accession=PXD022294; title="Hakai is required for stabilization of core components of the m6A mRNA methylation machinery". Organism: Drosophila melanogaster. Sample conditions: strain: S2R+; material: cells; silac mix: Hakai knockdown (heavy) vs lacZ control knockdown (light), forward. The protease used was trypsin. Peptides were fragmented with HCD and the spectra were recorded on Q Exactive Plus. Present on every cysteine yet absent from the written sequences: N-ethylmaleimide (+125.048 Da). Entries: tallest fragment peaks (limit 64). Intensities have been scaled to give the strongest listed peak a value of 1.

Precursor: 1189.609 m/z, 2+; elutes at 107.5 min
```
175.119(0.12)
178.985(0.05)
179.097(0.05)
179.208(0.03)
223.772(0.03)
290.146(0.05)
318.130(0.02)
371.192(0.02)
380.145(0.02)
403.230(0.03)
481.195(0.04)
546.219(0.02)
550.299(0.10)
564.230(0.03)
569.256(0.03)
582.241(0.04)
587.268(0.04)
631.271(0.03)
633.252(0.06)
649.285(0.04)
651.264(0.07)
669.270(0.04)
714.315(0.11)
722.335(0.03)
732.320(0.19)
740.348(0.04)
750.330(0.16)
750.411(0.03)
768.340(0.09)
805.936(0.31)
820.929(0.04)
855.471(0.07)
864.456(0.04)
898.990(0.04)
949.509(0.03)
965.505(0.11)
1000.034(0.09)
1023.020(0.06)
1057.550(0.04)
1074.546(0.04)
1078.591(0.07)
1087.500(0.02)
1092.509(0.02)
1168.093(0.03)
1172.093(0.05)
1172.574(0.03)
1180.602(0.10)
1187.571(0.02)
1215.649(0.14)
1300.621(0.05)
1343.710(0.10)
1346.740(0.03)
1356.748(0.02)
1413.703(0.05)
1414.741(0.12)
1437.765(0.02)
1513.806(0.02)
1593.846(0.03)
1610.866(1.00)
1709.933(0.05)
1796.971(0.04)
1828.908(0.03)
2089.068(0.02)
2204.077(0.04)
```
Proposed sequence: YTDTTSVPVAQHLTNTVFIDR, probability 0.99
Modified residues: none; Formula: C105H164N28O35; Calculated mass: 2377.1914 Da; Explained intensity: 76%; Cleavages seen: 18 of 20; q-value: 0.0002; From protein: Splicing factor SRp54 (Srp54, O61646); Protein's organism: Drosophila melanogaster; Observed mass: 2377.203 Da; Stretches of unproven order: Y1-T2, T16-V17
Marked peaks: y1 175.12 | y2 290.15 | int TDT 318.13 | b3 380.15 | y3 403.23 | b4 481.20 | y4 550.30 | b5-H2O 564.23 | b5 582.24 | b6-H2O 651.26 | b6 669.27 | a7 740.35 | b7-H2O 750.33 | y6 750.41 | b7 768.34 | y14 2+ 805.94 | y15 2+ 855.47 | y7 864.46 | y16 2+ 898.99 | y17 2+ 949.51 | y8 965.51 | y18 2+ 1000.03 | y19 2+ 1057.55 | y9 1078.59 | precursor-H2O 2+ 1180.60 | y10 1215.65 | b12 1300.62 | y11 1343.71 | b13 1413.70 | y12 1414.74 | y13 1513.81 | y14-NH3 1593.85 | y14 1610.87 | y15 1709.93 | y16 1796.97 | b17 1828.91 | b19 2089.07 | b20 2204.08